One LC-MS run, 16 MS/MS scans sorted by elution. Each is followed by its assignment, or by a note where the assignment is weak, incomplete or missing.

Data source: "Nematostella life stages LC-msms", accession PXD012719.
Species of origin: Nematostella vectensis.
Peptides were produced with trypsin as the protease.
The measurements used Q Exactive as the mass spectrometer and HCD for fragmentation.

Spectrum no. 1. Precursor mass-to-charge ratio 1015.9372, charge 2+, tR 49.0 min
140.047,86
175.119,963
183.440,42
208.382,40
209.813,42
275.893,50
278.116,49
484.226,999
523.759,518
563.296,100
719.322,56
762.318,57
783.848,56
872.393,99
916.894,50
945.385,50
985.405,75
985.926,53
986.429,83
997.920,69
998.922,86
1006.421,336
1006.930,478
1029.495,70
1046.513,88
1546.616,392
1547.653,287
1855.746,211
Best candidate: YNGEEFEDKRYDGHDR isolated at M+1 0.90
Protein match: glutathione transferase (NEMVEDRAFT_v1g184426, A7S183) | Position in protein: 23-38 | Organism: Nematostella vectensis
Peaks accounted for: 484.226 is y4, 175.119 is y1, 523.759 is y8++, 1006.930 is precursor-NH3++, 1006.421 is precursor-H2O++, 1855.746 is b15, 563.296 is int(DKRY), 1046.513 is y8, 1029.495 is y8-NH3, 762.318 is y6, 783.848 is y12++, 719.322 is y11++, 278.116 is b2

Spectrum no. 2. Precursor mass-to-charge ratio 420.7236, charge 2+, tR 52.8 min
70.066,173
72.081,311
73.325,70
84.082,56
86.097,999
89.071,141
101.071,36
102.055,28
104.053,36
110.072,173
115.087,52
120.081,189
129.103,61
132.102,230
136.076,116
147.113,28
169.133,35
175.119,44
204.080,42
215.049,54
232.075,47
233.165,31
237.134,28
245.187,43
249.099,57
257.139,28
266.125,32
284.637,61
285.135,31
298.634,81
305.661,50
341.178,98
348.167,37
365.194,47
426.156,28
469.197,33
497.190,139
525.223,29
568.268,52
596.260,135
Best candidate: AC(+57.02)QHVIL 0.80
Peaks accounted for: 86.097 is immonium L/I, 72.081 is immonium V, 132.102 is y1, 110.072 is immonium H, 497.190 is b4, 596.260 is b5, 298.634 is b5++, 249.099 is b4++, 568.268 is a5, 365.194 is int(QHV), 232.075 is b2, 245.187 is y2, 204.080 is a2, 101.071 is immonium Q, 469.197 is a4, 266.125 is int(QH), 525.223 is int(C(+57.02)QHV), 237.134 is int(HV), 426.156 is int(C(+57.02)QH)

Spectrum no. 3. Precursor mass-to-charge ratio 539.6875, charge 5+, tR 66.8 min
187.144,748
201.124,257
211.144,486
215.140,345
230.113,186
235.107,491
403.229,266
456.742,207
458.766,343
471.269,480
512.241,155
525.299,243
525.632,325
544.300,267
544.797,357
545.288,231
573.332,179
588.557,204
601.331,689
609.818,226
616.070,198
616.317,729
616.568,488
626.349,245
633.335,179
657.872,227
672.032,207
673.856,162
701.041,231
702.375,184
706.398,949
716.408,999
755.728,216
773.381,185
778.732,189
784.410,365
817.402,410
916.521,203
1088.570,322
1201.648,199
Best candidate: LTQSYSHGLASHPLIGDTVGQRLDK isolated at M+1 0.90
Protein match: Medium-chain acyl-CoA ligase ACSF2, mitochondrial (NEMVEDRAFT_v1g237955, A7RFX5) | Position in protein: 54-78 | Organism: Nematostella vectensis
Peaks accounted for: 716.408 is y6, 706.398 is y13++, 187.144 is a2, 601.331 is y11++, 211.144 is int(PL), 471.269 is y13+++, 784.410 is y22+++, 544.797 is y10++, 215.140 is b2, 458.766 is y8++, 1088.570 is y10, 201.124 is int(TV), 626.349 is y18+++, 701.041 is y20+++, 657.872 is y12++, 672.032 is y19+++, 916.521 is y8, 1201.648 is y11, 230.113 is int(TQ)

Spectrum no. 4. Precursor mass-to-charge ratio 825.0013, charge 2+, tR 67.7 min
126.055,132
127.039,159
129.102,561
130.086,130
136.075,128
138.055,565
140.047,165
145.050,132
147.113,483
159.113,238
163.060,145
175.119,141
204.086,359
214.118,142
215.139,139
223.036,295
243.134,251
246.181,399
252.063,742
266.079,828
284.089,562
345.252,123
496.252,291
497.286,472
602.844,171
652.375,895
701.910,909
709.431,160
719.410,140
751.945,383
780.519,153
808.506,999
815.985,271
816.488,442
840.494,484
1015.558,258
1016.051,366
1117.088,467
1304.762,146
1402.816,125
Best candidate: RKPDLVVPNGLNVVK isolated at M+1 0.90
Protein match: Glycogen [starch] synthase (NEMVEDRAFT_v1g164483, A7RZD4) | Position in protein: 262-276 | Organism: Nematostella vectensis
Peaks accounted for: 808.506 is b7, 701.910 is b13++, 652.375 is b12++, 129.102 is y1-H2O, 840.494 is y8, 147.113 is y1, 497.286 is b4, 816.488 is precursor-NH3++ 13C, 246.181 is y2, 496.252 is int(PNGLN), 815.985 is precursor-NH3++, 709.431 is b6, 130.086 is y1-NH3, 1402.816 is b13, 345.252 is y3

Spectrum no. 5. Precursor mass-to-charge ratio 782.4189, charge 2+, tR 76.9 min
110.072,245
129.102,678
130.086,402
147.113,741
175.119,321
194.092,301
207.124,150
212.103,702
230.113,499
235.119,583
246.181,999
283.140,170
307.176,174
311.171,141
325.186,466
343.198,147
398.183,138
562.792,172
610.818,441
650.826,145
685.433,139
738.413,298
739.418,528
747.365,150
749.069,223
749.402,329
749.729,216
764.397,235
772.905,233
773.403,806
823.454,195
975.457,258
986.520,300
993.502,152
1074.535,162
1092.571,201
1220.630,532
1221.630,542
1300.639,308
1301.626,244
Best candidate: QTIPHYYLSVDVK isolated at M+1 0.99
Protein match: Acetyltransferase component of pyruvate dehydrogenase complex (NEMVEDRAFT_v1g227398, A7SQK2) | Position in protein: 209-221 | Organism: Nematostella vectensis
Peaks accounted for: 246.181 is y2, 773.403 is precursor-NH3++, 147.113 is y1, 212.103 is b2-H2O, 129.102 is y1-H2O, 235.119 is int(PH), 1221.630 is y10 13C, 1220.630 is y10, 230.113 is b2, 325.186 is b3-H2O, 610.818 is y10++, 130.086 is y1-NH3, 986.520 is y8, 110.072 is immonium H, 772.905 is precursor-H2O++, 823.454 is y7, 207.124 is int(PH-CO), 343.198 is b3, 398.183 is int(PHY)

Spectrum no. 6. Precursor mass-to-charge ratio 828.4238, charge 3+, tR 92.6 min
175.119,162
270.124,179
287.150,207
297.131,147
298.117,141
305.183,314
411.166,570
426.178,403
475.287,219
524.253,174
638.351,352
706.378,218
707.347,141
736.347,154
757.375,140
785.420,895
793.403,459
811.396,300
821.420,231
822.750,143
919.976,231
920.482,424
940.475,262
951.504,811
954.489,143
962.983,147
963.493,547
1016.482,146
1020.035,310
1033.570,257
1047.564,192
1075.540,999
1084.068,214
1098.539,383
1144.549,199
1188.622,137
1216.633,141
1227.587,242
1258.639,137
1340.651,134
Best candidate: QWQISGAVN(+0.98)HTAHVPNSFFAIR isolated at M+2 0.70
Peaks accounted for: 1075.540 is y20-NH3++, 951.504 is y8, 963.493 is y18++, 920.482 is y17++ 13C, 426.178 is b3-NH3, 1020.035 is y19++, 919.976 is y17++, 1084.068 is y20++, 287.150 is a2, 175.119 is y1, 954.489 is y18-H2O++, 298.117 is b2-NH3, 707.347 is b13-H2O++, 757.375 is b14-NH3++

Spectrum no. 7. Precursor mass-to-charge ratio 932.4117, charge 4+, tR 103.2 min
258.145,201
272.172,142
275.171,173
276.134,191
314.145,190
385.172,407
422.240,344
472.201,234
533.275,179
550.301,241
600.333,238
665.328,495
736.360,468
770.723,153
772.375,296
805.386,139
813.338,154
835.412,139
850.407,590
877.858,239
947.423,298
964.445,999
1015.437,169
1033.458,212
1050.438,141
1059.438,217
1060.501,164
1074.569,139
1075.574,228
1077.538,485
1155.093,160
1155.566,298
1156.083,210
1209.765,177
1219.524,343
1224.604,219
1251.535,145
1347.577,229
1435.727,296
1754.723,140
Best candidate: LRGLC(+57.02)GDM(+15.99)NGEQYDEFQSPTGEFLNNADQFQK isolated at M+2 0.90 or LRGLC(+57.02)GDM(+15.99)NGEQYDEFQ(+0.98)SPTGEFLNNADQFQK isolated at M+1 0.10
Protein match: Vitellogenin (NEMVEDRAFT_v1g205229, A7S177) | Position in protein: 1451-1482 | Organism: Nematostella vectensis
Peaks accounted for (best match): 964.445 is y8, 850.407 is y7, 665.328 is y5, 1077.538 is y9, 736.360 is y6, 385.172 is int(PTGE), 422.240 is y3, 1219.524 is b11, 947.423 is y8-NH3, 772.375 is b7, 550.301 is y4, 877.858 is b15++, 600.333 is b5, 1347.577 is b12, 1224.604 is y10, 1033.458 is b9, 258.145 is y2-NH3, 276.134 is int(FQ), 533.275 is y4-NH3, 275.171 is y2, 1015.437 is b17++, 1060.501 is y9-NH3, 813.338 is b14++, 1050.438 is b18-NH3++, 1754.723 is b15

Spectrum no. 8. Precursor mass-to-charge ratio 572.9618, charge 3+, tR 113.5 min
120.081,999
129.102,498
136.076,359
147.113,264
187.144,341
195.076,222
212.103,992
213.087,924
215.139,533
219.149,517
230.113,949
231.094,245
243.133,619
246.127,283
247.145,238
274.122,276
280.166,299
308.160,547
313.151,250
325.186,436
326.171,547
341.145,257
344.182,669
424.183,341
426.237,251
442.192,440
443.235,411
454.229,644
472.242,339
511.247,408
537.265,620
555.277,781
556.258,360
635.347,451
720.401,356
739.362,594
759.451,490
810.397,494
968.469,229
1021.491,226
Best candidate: FVASMVLSAAGDSLGYK isolated at M+1 0.90
Protein match: ADP-ribosylhydrolase ARH1 (NEMVEDRAFT_v1g235880, A7SS51) | Position in protein: 4-20 | Organism: Nematostella vectensis
Peaks accounted for: 120.081 is immonium F, 739.362 is y7, 219.149 is a2, 129.102 is y1-H2O, 810.397 is y8, 136.076 is immonium Y, 147.113 is y1, 247.145 is b2, 968.469 is y10

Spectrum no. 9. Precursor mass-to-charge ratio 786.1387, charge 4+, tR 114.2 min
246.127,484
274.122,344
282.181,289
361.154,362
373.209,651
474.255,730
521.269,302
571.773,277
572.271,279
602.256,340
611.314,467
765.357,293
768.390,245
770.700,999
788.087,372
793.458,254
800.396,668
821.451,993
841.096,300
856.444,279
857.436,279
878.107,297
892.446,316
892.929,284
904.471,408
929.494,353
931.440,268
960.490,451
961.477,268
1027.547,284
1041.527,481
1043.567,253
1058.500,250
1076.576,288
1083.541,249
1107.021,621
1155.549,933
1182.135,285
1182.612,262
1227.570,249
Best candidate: IVSIC(+57.02)IGSPPANFTWEYYDKDKNFFK isolated at M+2 0.60
Peaks accounted for: 770.700 is y18+++, 1155.549 is y18++, 1107.021 is y17++, 1041.527 is y8, 361.154 is int(SIC(+57.02)), 521.269 is y8++, 282.181 is b3-H2O, 1058.500 is y16++, 1227.570 is y20++

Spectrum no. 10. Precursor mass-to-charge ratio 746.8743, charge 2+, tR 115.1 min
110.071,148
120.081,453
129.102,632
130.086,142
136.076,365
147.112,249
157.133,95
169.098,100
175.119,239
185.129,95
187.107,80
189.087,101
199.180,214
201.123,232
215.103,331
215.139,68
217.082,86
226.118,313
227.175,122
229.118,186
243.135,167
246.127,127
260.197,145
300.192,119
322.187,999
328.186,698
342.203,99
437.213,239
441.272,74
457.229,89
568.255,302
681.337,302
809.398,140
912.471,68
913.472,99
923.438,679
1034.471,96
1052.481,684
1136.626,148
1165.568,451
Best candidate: VDILENQLMDFR 0.99
Error: -3.4 ppm | Protein match: glutathione transferase (NEMVEDRAFT_v1g184426, A7S183) | Position in protein: 95-106 | Organism: Nematostella vectensis
Peaks accounted for: 322.187 is y2, 328.186 is b3, 1052.481 is y8, 923.438 is y7, 120.081 is immonium F, 1165.568 is y9, 215.103 is b2, 568.255 is y4, 681.337 is y5, 437.213 is y3, 175.119 is y1, 201.123 is int(DI-CO), 199.180 is int(IL-CO), 229.118 is int(DI), 243.135 is int(LE), 809.398 is y6, 227.175 is int(IL), 300.192 is a3, 342.203 is int(DIL), 1034.471 is y8-H2O, 187.107 is a2, 441.272 is b4, 215.139 is int(LE-CO)

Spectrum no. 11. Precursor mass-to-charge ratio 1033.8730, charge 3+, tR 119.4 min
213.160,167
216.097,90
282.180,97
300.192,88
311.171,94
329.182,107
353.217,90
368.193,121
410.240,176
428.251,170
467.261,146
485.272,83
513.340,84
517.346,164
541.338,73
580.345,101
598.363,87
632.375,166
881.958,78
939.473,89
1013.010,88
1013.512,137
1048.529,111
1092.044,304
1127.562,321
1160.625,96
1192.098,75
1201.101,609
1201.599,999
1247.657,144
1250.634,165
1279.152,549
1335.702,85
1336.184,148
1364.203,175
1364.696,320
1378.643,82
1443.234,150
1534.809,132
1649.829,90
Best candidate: VLSAGLGVFASAFDIDSSLSKPTSDDTLKR isolated at M+2 0.99
Protein match: Uncharacterized protein (NEMVEDRAFT_v1g247512, A7SUN8) | Position in protein: 102-131 | Organism: Nematostella vectensis
Peaks accounted for: 1201.599 is y22++ 13C, 1201.101 is y22++, 1279.152 is y24++, 1127.562 is y21++, 1364.696 is y26++ 13C, 1092.044 is y20++, 410.240 is b5-H2O, 1364.203 is y26++, 428.251 is b5, 213.160 is b2, 632.375 is y5, 1250.634 is y23++, 517.346 is y4, 1443.234 is y28++, 1247.657 is y11, 1013.512 is y18++ 13C, 1534.809 is y14, 1048.529 is y19++, 329.182 is int(LSAG), 580.345 is b7-H2O, 282.180 is b3-H2O, 1160.625 is y10, 216.097 is int(SAG), 353.217 is b4-H2O, 1649.829 is y15, 939.473 is y17++, 1013.010 is y18++, 300.192 is b3, 598.363 is b7, 1335.702 is b14, 513.340 is a6, 881.958 is y16++, 1192.098 is y22-H2O++, 541.338 is b6

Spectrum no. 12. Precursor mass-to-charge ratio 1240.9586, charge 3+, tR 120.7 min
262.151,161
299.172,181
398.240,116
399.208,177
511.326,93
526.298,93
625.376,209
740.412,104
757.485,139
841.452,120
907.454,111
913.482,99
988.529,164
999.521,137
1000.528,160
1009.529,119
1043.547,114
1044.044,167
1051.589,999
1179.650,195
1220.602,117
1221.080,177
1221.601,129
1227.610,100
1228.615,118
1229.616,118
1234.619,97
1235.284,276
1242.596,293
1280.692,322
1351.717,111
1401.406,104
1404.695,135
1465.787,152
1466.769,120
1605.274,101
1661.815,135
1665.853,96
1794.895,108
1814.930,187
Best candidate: VAAGVLC(+57.02)ELAQDKEGAEAIEAENATQPLTDLLHSR isolated at M+1 0.99
Peaks accounted for: 1051.589 is y9, 1280.692 is y11, 625.376 is y5, 1179.650 is y10, 299.172 is b4, 399.208 is y3, 262.151 is y2, 1465.787 is y13, 1661.815 is y30++, 841.452 is y7, 1228.615 is b12 13C, 1229.616 is b12 13C2, 398.240 is b5, 1794.895 is y16, 740.412 is y6, 1605.274 is y29++, 1227.610 is b12, 913.482 is b9, 1234.619 is precursor-H2O+++, 1665.853 is y15, 526.298 is y9++, 511.326 is b6

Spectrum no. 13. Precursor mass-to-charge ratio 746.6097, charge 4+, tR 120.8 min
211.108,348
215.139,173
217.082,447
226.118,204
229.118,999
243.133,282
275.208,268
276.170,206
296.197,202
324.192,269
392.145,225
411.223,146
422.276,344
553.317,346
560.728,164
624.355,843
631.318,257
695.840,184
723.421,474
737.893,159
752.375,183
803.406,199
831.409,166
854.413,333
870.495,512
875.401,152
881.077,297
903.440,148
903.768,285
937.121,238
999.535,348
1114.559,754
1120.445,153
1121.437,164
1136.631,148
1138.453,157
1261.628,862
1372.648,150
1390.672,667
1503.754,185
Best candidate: EVISEYDKDQNGTIEFDEFVAMFKK isolated at M+1 0.90 or EVISEYDKDQN(+0.98)GTIEFDEFVAMFKK 0.10
Protein match: Uncharacterized protein (NEMVEDRAFT_v1g167354, A7S7E1) | Position in protein: 57-81 | Organism: Nematostella vectensis
Peaks accounted for (best match): 229.118 is b2, 1261.628 is y10, 624.355 is y5, 1114.559 is y9, 1390.672 is y11, 870.495 is y7, 723.421 is y6, 217.082 is int(SE), 211.108 is b2-H2O, 999.535 is y8, 553.317 is y4, 422.276 is y3, 881.077 is y22+++, 243.133 is int(IE), 324.192 is b3-H2O, 275.208 is y2, 631.318 is y10++, 392.145 is int(EFD), 276.170 is int(FK), 1503.754 is y12, 695.840 is y11++, 752.375 is y12++, 215.139 is int(TI), 831.409 is y14++, 411.223 is b4-H2O

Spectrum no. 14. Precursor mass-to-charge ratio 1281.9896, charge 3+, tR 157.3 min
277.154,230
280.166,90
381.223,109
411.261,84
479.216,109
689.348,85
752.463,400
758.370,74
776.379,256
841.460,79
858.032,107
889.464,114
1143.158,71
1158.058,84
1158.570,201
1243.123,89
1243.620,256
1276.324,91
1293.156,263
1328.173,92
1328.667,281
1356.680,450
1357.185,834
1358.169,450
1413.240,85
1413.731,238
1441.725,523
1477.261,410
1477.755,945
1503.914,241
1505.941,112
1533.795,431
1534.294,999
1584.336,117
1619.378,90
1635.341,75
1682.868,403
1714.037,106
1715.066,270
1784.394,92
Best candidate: YLSDPTVLAGLGAVAVGSLLYMATRPSESAC(+57.02)PVN(+0.98)PHK isolated at M+1 0.85
Protein match: Long-chain-fatty-acid--CoA ligase (NEMVEDRAFT_v1g239941, A7RQC0) | Position in protein: 12-48 | Organism: Nematostella vectensis
Peaks accounted for: 1534.294 is y30++, 1477.755 is y29++, 1357.185 is y26++, 1682.868 is y33++, 1328.667 is y25++, 1293.156 is y24++, 1243.620 is y23++, 776.379 is b7, 1413.731 is y27++, 277.154 is b2, 1158.570 is y21++, 889.464 is b8, 479.216 is b4, 381.223 is y3, 411.261 is int(PTVL), 758.370 is b7-H2O

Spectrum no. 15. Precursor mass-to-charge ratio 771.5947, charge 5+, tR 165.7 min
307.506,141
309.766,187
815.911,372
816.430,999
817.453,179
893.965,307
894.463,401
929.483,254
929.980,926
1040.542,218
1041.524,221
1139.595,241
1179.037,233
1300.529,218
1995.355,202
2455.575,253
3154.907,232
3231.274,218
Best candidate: SEC(+57.02)TKPEQLVVTFAAGYIAGVFC(+57.02)AIVSHPADTVVSK isolated at M+2 0.60
Peaks accounted for: 929.980 is y18++ 13C, 894.463 is y17++ 13C, 815.911 is y15++, 893.965 is y17++, 929.483 is y18++, 1139.595 is y11, 1040.542 is y10

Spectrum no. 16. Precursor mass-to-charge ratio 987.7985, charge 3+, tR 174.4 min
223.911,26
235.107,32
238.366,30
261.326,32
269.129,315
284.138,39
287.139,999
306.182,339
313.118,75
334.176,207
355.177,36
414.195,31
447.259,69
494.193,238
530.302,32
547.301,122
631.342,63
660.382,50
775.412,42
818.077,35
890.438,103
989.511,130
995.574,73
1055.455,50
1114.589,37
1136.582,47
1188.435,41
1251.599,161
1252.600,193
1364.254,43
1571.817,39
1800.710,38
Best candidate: (+57.02)-YIITTC(+57.02)MDPWATSIDFVDDLGAIMR 0.35
Peaks accounted for: 306.182 is a2, 334.176 is b2, 1252.600 is y11 13C, 1251.599 is y11, 989.511 is y9, 547.301 is y5, 890.438 is y8, 447.259 is b3, 631.342 is b5-H2O, 660.382 is y6, 1055.455 is b8, 1136.582 is y10, 775.412 is y7, 355.177 is int(PWA), 530.302 is b4-H2O